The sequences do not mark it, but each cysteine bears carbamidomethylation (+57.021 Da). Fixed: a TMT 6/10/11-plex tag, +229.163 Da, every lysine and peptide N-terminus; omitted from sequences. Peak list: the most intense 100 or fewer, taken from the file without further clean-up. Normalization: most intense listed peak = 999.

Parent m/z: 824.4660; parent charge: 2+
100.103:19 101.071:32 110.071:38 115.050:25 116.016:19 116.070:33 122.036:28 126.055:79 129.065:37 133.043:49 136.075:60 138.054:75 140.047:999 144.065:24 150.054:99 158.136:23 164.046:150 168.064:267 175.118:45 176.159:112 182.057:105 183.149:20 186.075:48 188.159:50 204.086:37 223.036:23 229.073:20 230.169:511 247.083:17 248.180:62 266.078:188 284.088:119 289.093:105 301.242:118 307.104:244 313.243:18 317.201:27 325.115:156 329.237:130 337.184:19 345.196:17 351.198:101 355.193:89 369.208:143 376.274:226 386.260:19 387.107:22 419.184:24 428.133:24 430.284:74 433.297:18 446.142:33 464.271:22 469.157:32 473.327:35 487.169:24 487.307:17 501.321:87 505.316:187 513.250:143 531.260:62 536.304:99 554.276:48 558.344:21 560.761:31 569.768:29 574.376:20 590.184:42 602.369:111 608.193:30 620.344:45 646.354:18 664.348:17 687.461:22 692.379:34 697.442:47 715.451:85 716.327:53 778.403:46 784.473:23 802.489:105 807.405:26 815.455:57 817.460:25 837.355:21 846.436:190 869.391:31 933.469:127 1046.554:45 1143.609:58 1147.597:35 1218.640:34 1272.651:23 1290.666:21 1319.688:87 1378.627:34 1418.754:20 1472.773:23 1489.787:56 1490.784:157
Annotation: 376.274 = y1+, 505.316 = y2+, 620.344 = y3+, 846.436 = y5+, 933.469 = y6+, 1046.554 = y7+, 1147.597 = y8+, 1218.640 = y9+, 1319.688 = y10+, 329.237 = b1+, 430.284 = b2+, 501.321 = b3+, 602.369 = b4+, 715.451 = b5+, 802.489 = b6+, 1143.609 = b9+, 1272.651 = b10+, 487.307 = y2-H2O+, 697.442 = b5-H2O+, 784.473 = b6-H2O+, 301.242 = a1+, 473.327 = a3+, 574.376 = a4+, 687.461 = a5+, 815.455 = p-H2O++, 230.169 = whole tag
Best match: VTATLSPEDEK
Posterior probability: 0.99
Calculated monoisotopic mass: 1646.9133 Da
Mass error: +2.5 ppm
Share of listed intensity explained: 33%
Backbone bonds with an ion: 9 of 10
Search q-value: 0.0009

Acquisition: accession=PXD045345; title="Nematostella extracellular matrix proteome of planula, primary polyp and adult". Source organism: Nematostella vectensis. The sample: material: decellularized mesoglea (extracellular matrix). The digesting enzyme was trypsin. Spectra were acquired on Q Exactive.